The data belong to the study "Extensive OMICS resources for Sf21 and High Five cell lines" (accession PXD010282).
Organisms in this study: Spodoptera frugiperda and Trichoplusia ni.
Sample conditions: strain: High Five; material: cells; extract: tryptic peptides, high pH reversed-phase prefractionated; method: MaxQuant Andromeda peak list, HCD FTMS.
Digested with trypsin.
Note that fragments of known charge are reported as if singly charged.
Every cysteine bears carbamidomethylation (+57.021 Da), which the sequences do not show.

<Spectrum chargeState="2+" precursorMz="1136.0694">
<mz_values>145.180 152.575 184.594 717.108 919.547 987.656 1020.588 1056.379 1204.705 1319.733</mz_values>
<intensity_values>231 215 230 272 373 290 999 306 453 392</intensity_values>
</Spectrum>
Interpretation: VFASATEDMDALTFGTNVLLR
Confidence in the match: about even
Assigned peaks:
- y9, 1020.59
- y11, 1204.71
- y12, 1319.73
- y8, 919.55